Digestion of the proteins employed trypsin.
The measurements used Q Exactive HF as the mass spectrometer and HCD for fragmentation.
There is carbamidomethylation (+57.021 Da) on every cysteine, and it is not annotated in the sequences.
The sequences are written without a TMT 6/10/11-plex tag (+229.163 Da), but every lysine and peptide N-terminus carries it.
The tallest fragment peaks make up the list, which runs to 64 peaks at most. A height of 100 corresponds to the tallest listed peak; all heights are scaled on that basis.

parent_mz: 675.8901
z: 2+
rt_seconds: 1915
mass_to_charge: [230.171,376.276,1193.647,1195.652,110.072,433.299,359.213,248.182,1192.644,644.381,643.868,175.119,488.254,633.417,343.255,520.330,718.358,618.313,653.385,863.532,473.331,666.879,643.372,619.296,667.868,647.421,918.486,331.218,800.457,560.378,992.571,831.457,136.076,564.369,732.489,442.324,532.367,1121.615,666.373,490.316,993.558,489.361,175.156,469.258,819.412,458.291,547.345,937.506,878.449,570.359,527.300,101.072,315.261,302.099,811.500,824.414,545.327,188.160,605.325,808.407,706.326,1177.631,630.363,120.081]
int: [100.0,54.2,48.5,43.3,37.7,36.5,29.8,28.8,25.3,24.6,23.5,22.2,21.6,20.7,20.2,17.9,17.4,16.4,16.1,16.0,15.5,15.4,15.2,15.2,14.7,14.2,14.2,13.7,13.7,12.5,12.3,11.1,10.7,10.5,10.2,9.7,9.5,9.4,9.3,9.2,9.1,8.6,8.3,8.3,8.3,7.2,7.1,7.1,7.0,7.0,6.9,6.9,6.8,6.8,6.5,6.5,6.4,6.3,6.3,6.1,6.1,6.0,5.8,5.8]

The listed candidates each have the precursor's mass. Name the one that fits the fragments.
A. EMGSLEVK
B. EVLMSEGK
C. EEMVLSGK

Choice C, EEMVLSGK. Matched ions (b and y): 3 for A, 5 for B and 13 for C.

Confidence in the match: very strong
Explained peaks: 376.276 = y1; 433.299 = y2; 520.330 = y3; 633.417 = y4; 732.489 = y5; 863.532 = y6; 992.571 = y7; 359.213 = b1; 488.254 = b2; 619.296 = b3; 718.358 = b4; 831.457 = b5; 918.486 = b6; 331.218 = a1; 666.879 = p-H2O^2+; 230.171 = tag ion